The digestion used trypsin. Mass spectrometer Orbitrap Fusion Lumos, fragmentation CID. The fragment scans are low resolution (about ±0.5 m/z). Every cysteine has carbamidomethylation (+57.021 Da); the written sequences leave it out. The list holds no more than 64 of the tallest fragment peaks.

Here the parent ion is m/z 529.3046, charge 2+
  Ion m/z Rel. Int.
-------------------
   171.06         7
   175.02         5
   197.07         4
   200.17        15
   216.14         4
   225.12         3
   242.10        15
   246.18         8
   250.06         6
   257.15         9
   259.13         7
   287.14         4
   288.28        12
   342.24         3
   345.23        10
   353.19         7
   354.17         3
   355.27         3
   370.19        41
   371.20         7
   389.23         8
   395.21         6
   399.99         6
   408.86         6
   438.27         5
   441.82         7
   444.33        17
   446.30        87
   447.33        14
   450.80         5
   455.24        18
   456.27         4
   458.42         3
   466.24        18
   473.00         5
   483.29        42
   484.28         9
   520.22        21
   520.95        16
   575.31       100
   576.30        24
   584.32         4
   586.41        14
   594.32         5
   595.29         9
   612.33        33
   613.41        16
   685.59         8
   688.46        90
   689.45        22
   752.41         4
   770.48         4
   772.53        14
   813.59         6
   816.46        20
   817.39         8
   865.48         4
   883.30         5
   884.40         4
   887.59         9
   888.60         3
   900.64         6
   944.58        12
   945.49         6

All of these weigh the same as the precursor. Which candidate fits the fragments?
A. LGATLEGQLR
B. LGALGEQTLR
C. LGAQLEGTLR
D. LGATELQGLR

LGAQLEGTLR, candidate C. Counting the matched b and y ions gives 13 for A, 14 for B, 19 for C and 14 for D.

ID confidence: 0.99
Explained peaks: 175.02 y1 | 389.23 y3 | 446.30 y4 | 575.31 y5 | 688.46 y6 | 816.46 y7 | 408.86 y7^2 | 887.59 y8 | 444.33 y8^2 | 944.58 y9 | 171.06 b2 | 242.10 b3 | 370.19 b4 | 483.29 b5 | 612.33 b6 | 770.48 b8 | 353.19 b4-17 | 466.24 b5-17 | 594.32 b6-18 | 595.29 b6-17 | 752.41 b8-18 | 865.48 b9-18 | 342.24 a4 | 584.32 a6 | 288.28 y2 or y5^2 | 520.22 precursor-18^2 | 447.33 y4 M+1 | 484.28 b5 M+1 | 576.30 y5 M+1 | 613.41 b6 M+1 | 689.45 y6 M+1 | 817.39 y7 M+1 | 888.60 y8 M+1 | 945.49 y9 M+1